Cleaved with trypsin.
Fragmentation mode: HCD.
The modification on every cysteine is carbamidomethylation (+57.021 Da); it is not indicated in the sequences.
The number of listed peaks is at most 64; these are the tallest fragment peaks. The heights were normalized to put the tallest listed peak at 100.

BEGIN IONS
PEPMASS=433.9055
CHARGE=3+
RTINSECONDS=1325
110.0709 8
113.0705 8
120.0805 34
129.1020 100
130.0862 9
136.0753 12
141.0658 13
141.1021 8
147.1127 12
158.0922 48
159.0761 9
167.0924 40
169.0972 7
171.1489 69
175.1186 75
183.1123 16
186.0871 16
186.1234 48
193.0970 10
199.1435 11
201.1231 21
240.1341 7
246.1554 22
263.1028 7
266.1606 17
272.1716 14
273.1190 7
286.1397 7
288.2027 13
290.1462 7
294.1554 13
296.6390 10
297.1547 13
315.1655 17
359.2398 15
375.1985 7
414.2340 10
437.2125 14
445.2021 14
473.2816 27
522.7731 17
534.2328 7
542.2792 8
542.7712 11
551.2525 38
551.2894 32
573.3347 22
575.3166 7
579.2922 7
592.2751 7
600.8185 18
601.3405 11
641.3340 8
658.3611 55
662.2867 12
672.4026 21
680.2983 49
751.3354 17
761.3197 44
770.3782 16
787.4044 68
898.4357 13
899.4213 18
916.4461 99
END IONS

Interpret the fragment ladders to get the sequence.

At charge 3+, a precursor m/z of 433.9055 gives a neutral mass of 1298.695 Da.

y ions in order from the C-terminus, measured from water plus a proton (19.018):
y1 175.1186: +156.1008 = R
y2 246.1554: +71.0368 = A
y3 359.2398: +113.0844 = L/I
y4 473.2816: +114.0418 = N
y5 601.3405: +128.0589 = Q
y6 658.3611: +57.0206 = G
y7 787.4044: +129.0433 = a gap consistent with E
y8 916.4461: +129.0417 = E
Remainder from the last y ion to MH+: 383.26 = a gap, not read here

What the steps support is <383.26>E<129.0433>GQNLAR; they leave the rest open. I and L are not distinguished.

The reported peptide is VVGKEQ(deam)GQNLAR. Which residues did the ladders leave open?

383.26: VVGK, 383.253 by calculation
129.0433: Q(deam), 129.043 by calculation
Whole peptide: calculated 1298.694 Da, measured 1298.695.

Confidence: confident, 99%
Assigned peaks:
* 158.09 = y1-NH3+
* 171.15 = a2+
* 175.12 = y1+
* 186.09 = internal GQ
* 186.12 = internal GK
* 199.14 = b2+
* 246.16 = y2+
* 297.15 = internal GKE-H2O
* 315.17 = internal GKE
* 359.24 = y3+
* 414.23 = internal VGKE
* 473.28 = y4+
* 522.77 = y9++
* 542.28 = y10-H2O++
* 542.77 = y10-NH3++
* 551.29 = y10++
* 600.82 = y11++
* 601.34 = y5+
* 641.33 = y6-NH3+
* 658.36 = y6+
* 770.38 = y7-NH3+
* 787.40 = y7+
* 898.44 = y8-H2O+
* 899.42 = y8-NH3+
* 916.45 = y8+